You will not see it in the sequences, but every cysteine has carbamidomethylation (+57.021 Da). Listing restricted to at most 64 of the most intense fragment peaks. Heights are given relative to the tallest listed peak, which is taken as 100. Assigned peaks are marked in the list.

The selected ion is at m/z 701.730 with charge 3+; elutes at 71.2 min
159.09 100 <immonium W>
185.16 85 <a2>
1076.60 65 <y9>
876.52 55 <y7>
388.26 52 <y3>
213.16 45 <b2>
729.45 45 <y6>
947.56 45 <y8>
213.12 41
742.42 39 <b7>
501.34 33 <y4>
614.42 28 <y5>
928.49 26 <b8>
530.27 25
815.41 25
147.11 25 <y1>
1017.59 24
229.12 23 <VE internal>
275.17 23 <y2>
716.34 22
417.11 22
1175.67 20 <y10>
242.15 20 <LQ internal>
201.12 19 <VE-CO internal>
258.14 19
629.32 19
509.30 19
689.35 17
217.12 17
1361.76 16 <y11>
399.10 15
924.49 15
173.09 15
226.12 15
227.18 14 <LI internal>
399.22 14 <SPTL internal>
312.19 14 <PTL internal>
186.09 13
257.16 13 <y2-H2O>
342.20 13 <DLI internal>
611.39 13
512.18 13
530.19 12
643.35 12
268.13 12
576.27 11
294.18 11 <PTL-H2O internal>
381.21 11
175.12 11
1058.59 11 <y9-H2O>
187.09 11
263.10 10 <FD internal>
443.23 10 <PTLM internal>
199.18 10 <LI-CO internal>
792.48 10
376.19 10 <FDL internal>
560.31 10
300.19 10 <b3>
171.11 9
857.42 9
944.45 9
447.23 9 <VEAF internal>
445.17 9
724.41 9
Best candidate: IVSPTLMWVEAFDLILQK
P(correct): 45%
Alternatives: IVSPTIMWVEAFDLILQK (45%)

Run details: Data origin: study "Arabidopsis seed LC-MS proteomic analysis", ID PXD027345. The sample analysed here came from Arabidopsis thaliana. Experimental condition: strain: Columbia-0; material: germinating seeds; genotype: wild type; extract: total protein, chloroform/methanol precipitation, tryptic digest. Enzymatic digestion was performed using trypsin. How were the spectra acquired? On Q Exactive HF, using HCD.